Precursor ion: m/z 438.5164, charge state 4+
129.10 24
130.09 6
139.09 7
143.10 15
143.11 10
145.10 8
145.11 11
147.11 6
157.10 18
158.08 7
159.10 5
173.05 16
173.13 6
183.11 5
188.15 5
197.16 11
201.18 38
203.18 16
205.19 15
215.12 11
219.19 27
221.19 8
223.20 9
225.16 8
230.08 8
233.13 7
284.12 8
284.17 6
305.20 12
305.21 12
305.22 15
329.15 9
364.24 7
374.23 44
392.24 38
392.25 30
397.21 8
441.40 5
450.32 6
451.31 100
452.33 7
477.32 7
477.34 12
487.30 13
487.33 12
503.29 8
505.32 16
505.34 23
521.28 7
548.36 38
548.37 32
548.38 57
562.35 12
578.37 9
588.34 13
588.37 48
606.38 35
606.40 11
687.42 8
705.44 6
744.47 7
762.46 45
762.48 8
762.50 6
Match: (+304.21)-SLTVGVGDGLPK(+304.21) (prob. 0.99)
Modified residues: an iTRAQ 8-plex tag on the N-terminus and an iTRAQ 8-plex tag on K12 | Formula: C64[13C]14H135N19[15N]2O23 | Theoretical neutral mass: 1750.0450 Da | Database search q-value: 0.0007 | Protein match: Myosin IF (MYO1F, A0ABI7ZIB5) | Species: Felis catus | Neutral mass: 1750.036 Da | Order not shown by the fragments: V6-L10
Assigned peaks:
230.08: internal-GDG
305.21: whole tag
329.15: internal-GVGD
364.24: a1
392.24: b1
451.31: y1
477.34: a2
487.33: b2-H2O
505.34: b2
548.37: y2
578.37: a3
588.37: b3-H2O
606.38: b3
687.42: b4-H2O
705.44: b4
744.47: b5-H2O
762.46: b5

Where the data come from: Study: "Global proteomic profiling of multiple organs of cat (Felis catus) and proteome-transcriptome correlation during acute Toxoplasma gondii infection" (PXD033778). The sample under study is from Felis catus. Sample conditions: time: 7 days post-infection. Enzyme: trypsin. Instrument used: TripleTOF 5600.